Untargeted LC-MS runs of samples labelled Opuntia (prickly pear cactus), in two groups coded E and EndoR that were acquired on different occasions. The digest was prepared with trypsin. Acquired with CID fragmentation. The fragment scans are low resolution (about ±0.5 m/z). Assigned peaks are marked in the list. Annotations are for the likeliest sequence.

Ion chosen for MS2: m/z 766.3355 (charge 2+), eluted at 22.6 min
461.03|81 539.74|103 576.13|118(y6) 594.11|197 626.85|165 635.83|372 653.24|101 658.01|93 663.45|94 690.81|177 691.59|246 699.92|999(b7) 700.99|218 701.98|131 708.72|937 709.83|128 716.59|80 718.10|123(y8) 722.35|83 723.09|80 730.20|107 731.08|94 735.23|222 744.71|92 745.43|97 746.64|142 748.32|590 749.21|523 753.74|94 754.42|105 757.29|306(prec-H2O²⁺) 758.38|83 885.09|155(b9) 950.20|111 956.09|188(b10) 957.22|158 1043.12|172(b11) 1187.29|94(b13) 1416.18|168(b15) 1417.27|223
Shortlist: {"TEGPNSNNAASGSTQP": "highly likely, 90%"}
PTMs: none
Chemical formula: C59H94N20O28
Monoisotopic mass: 1530.6546 Da
Share of listed intensity explained: 28%
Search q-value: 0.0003
Precursor neutral mass: 1530.656 Da
Order not shown by the fragments: T1-N7, G12-S13, T14-Q15